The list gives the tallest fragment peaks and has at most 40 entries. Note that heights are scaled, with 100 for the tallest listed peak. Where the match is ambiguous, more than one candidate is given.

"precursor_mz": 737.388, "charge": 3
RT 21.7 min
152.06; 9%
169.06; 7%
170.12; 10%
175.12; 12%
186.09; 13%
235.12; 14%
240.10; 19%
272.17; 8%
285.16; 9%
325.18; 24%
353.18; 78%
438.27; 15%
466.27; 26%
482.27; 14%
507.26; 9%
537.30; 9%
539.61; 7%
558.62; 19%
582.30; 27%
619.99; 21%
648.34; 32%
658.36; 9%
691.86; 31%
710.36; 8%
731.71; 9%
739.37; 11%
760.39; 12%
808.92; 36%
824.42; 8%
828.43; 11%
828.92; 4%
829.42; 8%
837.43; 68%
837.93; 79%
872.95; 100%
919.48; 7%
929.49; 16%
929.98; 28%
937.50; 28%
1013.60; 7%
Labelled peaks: 175.12 -> y1; 648.34 -> y11(2+); 691.86 -> y12(2+); 760.39 -> y13(2+); 808.92 -> y14(2+); 837.43 -> y15(2+); 872.95 -> y16(2+); 929.49 -> y17(2+); 619.99 -> y17(3+); 240.10 -> b2; 353.18 -> b3; 466.27 -> b4; 537.30 -> b5; 828.43 -> b8; 828.92 -> y15-NH3(2+); 325.18 -> a3; 438.27 -> a4; 731.71 -> prec-NH3(3+); 235.12 -> int(PH); 829.42 -> y15-NH3(2+)+i; 837.93 -> y15(2+)+i
Match: (-17.03)-QQIIAGPHSPGYYRVNGTIR
Probability correct: 0.90
Alternatives: -
Modifications: cyclisation to pyroglutamate on the N-terminus
Chemical formula: C99H152N30O28
Monoisotopic mass: 2209.1392 Da
Explained intensity: 72%
Source protein: Zinc metalloprotease (CCNA_03619, A0A0H3CCN8)
Protein positions: 659-678
Organism: Caulobacter vibrioides
Measured neutral mass: 2209.142 Da
Stretches of unproven order: Q1-Q2, P10-I19

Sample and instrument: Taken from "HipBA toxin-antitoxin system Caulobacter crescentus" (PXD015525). The sample comes from Caulobacter vibrioides NA1000. The study examines three hipBA toxin-antitoxin modules in Caulobacter crescentus and their role in antibiotic persistence and phosphorylation of aminoacyl-tRNA synthetases. These runs are an initial phosphoproteome of unstressed wild-type NA1000 in exponential growth, analysed as strong cation exchange fractions enriched for phosphopeptides. Conditions of this sample: strain: NA1000; material: cells; genotype: wild type; time: exponential phase; medium: PYE; extract: SCX fraction, IMAC phosphopeptide enrichment. Protease for the digest: trypsin. Setup: Q Exactive, HCD.